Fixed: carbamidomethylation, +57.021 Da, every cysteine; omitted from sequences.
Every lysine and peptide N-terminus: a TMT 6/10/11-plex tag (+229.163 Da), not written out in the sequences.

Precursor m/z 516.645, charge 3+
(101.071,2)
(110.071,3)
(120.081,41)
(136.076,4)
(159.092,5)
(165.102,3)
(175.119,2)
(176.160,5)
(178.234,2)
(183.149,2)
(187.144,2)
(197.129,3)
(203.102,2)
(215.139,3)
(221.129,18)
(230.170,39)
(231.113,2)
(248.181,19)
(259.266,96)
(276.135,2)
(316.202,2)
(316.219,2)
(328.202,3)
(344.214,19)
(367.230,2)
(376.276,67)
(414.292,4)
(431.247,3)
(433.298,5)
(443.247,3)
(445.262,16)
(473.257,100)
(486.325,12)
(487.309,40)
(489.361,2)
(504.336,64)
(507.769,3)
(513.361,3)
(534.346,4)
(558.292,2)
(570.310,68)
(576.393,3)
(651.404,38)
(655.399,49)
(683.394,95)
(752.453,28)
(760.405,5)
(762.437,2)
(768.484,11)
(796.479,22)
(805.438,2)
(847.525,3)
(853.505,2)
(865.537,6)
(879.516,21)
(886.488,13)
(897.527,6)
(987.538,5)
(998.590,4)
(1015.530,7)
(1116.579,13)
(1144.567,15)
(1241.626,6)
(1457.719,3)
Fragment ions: y1 +K at 376.276 | y2 +Q at 504.336 | y3 +F at 651.404 | y4 +T at 752.453 | y5 +L at 865.537 | b1 +N at 344.214 | b2 +E at 473.257 | b3 +P at 570.310 | b4 +I at 683.394 | b5 +L at 796.479 | b6 +T at 897.527 | y2-H2O at 486.325 | y2-NH3 at 487.309 | y5-H2O at 847.525 | b6-H2O at 879.516 | a1 at 316.219 | a2 at 445.262 | a4 at 655.399 | a5 at 768.484 | int. LT-CO at 187.144 | int. LT-H2O at 197.129 | int. LT at 215.139 | int. FQ at 276.135 | immonium Q at 101.071 | immonium F at 120.081 | intact tag at 230.170
Proposed peptide: NEPILTFQK
Est. probability: 0.99
Elemental formula: C66[13C]8H120N14[15N]2O19 | Matched intensity: 73% | Backbone bonds with an ion: 8 of 8 | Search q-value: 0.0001 | Species: Bacillus subtilis

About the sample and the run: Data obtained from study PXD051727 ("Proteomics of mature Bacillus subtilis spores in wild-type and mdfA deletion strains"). The sample was prepared from Bacillus subtilis PY79. Digest: trypsin. The instrument used was Orbitrap Fusion.